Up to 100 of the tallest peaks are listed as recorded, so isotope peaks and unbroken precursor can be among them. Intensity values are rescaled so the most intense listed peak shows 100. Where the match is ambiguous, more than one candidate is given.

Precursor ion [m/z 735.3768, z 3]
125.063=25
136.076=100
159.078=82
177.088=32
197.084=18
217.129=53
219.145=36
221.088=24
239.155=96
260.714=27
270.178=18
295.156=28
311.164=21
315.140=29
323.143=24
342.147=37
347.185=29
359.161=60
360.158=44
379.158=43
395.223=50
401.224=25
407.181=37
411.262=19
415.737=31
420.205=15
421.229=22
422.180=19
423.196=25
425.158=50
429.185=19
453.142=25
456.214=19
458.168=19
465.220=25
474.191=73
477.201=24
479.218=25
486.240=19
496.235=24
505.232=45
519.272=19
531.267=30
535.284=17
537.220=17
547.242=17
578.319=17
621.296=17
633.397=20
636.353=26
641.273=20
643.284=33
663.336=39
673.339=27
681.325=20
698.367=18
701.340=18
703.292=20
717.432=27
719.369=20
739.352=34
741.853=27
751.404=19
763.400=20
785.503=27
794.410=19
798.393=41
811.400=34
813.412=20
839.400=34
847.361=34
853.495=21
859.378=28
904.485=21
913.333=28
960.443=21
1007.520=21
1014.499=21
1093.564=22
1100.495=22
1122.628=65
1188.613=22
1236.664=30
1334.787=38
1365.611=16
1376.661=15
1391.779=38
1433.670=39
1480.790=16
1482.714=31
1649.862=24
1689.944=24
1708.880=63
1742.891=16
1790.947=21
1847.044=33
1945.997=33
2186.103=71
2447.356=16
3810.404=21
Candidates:
- DPFNPFELTNHAVLLVGYGT [very likely, 90%]
Modified residues: none | Calculated mass: 2203.0950 Da | Mass error: +6.2 ppm | Matched intensity: 26% | Source protein: Dipeptidyl peptidase 1 (CTSC, P53634) | Neutral mass: 2203.109 Da
Fragment ions: 136.076 -> Y immonium, 159.078 -> y2-H2O, 474.191 -> b4, 1708.880 -> b15, 360.158 -> b3, 379.158 -> y4-H2O, 798.393 -> b14^2, 342.147 -> b3-H2O, 847.361 -> b7, 177.088 -> y2, 1482.714 -> b13, 741.853 -> b13^2, 323.143 -> int NHA, 496.235 -> y5, 1014.499 -> b18^2, 960.443 -> b8, 1790.947 -> b16-NH3, 904.485 -> b16^2, 270.178 -> int LVG, 1365.611 -> b12-H2O

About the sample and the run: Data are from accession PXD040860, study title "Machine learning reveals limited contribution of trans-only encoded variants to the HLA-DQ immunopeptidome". Species sampled: Homo sapiens. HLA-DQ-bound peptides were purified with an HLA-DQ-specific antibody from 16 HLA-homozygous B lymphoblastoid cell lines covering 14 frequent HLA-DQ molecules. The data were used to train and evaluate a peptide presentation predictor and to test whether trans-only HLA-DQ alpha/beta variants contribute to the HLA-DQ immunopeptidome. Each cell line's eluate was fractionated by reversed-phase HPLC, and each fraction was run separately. Sample details: run type: fraction series; strain: IHW09013; material: HLA-homozygous B lymphoblastoid cells; medium: RPMI with 15% fetal bovine serum and sodium pyruvate; extract: HLA-DQ-bound peptides (SPVL3 antibody affinity eluate); fraction: RP-HPLC fraction 28. Digestion: none; peptides measured without protease treatment. The instrument used was TripleTOF 5600.